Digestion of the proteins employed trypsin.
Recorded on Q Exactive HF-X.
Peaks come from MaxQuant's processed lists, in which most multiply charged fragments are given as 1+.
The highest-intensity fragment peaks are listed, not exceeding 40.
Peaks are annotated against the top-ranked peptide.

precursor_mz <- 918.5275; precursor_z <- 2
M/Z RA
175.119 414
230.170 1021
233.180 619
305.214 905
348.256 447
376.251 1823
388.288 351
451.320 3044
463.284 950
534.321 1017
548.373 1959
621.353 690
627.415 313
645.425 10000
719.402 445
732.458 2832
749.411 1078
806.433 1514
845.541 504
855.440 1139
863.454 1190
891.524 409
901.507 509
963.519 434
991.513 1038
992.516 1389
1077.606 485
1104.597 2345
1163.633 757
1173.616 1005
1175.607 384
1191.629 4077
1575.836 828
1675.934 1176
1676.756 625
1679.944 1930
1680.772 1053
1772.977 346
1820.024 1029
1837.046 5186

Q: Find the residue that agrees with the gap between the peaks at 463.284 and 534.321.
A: Gap 71.037: alanine (A), residue mass 71.037.

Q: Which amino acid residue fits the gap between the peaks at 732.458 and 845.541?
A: The gap is 113.083, which matches leucine or isoleucine (L/I), residue mass 113.084.

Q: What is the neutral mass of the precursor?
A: The calculation (m/z − 1.00728) × 2 returns 1835.040 Da.

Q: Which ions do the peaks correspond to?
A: 305.21 intact tag, 348.26 a1, 376.25 b1, 451.32 y1, 463.28 b2, 534.32 b3, 548.37 y2, 621.35 b4, 627.42 y3-H2O, 645.43 y3, 732.46 y4, 749.41 b5, 845.54 y5, 863.45 b6, 963.52 a7, 991.51 b7, 1104.60 b8, 1163.63 a9, 1173.62 b9-H2O, 1191.63 b9

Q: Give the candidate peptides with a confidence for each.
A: (tmtpro)-ASASQNQLSPPK(tmtpro) [very high]

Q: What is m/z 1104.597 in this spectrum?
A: The ion observed at m/z 1104.597 is b8. It represents the first 8 residues (ASASQNQL), charge 1+.

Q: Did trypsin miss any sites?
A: None.

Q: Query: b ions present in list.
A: b1, b2, b3, b4, b5, b6, b7, b8 and b9.

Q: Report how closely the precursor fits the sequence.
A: The calculated value is m/z 918.5272, and the resulting error is +0.3 ppm.